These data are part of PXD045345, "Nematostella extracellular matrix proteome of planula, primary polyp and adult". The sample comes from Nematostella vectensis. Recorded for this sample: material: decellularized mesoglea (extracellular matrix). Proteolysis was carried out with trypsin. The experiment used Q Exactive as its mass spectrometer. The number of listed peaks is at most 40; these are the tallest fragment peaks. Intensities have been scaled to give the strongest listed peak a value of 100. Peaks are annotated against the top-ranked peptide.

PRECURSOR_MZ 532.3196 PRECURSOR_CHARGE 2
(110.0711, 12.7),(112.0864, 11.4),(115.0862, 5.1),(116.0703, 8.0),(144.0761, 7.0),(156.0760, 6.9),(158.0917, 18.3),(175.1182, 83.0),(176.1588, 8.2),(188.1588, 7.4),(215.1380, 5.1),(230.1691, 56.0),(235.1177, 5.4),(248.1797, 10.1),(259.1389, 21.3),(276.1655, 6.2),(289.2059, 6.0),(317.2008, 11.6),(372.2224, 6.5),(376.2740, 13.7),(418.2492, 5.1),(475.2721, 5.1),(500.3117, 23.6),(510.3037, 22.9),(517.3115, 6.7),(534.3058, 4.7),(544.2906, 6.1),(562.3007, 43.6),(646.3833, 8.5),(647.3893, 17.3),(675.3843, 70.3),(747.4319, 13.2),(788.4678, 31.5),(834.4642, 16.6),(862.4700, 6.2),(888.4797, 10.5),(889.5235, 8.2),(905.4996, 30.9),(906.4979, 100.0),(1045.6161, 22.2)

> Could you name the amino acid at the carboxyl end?
Arginine (R).

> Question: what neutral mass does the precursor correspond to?
Subtract 1.00728 from the m/z and multiply the result by 2: 1062.625 Da.

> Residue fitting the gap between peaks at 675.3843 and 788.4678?
The gap is 113.0835, which matches leucine or isoleucine (L/I), residue mass 113.0841.

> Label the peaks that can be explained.
175.1182: y1 +R, 276.1655: y2 +T, 646.3833: y6, 747.4319: y7 +T, 317.2008: b1 +[TMT6plex]-S, 418.2492: b2 +T, 475.2721: b3 +G, 562.3007: b4 +S, 675.3843: b5 +L, 788.4678: b6 +L, 889.5235: b7 +T, 158.0917: y1-NH3, 259.1389: y2-NH3, 372.2224: y3-NH3, 544.2906: b4-H2O, 289.2059: a1, 534.3058: a4, 647.3893: a5, 215.1380: internal LT, 112.0864: imm. R-NH3, 230.1691: cleaved tag

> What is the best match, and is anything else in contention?
[TMT6plex]-STGSLLTR
Match confidence: confident, 99%

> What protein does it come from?
V-type proton ATPase subunit C (NEMVEDRAFT_v1g160000, A7RL79), residues 154 to 161.

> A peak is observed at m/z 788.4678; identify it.
m/z 788.4678 is labelled b6, which refers to the first 6 residues (STGSLL), charge 1+.